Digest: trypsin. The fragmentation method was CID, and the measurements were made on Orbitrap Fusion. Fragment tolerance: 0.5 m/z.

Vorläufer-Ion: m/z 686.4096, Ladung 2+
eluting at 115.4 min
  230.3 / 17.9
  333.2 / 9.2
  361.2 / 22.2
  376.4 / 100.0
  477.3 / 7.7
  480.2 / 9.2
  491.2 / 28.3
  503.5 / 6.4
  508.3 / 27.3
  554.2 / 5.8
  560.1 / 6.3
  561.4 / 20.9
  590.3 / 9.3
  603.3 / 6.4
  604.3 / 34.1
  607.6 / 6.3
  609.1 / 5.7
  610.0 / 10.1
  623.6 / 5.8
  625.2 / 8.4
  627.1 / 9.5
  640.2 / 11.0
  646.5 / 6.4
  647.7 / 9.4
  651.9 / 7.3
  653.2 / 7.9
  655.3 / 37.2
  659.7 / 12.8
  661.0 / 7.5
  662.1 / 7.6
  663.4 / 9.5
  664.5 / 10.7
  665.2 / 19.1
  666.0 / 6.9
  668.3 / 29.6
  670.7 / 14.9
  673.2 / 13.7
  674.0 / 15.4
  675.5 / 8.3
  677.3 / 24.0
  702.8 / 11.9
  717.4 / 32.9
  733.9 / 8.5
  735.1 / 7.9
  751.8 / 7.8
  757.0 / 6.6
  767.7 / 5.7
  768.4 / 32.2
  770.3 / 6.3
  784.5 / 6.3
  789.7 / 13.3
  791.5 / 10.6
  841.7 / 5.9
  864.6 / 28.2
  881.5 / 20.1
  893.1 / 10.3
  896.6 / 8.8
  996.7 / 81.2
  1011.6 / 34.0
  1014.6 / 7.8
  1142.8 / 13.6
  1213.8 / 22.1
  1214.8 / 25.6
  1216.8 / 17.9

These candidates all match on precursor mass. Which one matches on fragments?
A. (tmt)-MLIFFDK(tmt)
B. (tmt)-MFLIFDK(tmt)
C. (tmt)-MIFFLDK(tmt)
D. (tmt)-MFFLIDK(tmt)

D = (tmt)-MFFLIDK(tmt).

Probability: 0.99
Labelled peaks:
m/z 376.4: y(1)
m/z 996.7: b(6)
m/z 655.3: b(3)
m/z 604.3: y(3)
m/z 1011.6: y(6)
m/z 717.4: y(4)
m/z 768.4: b(4)
m/z 491.2: y(2)
m/z 864.6: y(5)
m/z 508.3: b(2)
m/z 677.3: precursor-18^2
m/z 361.2: b(1)
m/z 881.5: b(5)
m/z 480.2: a(2)
m/z 333.2: a(1)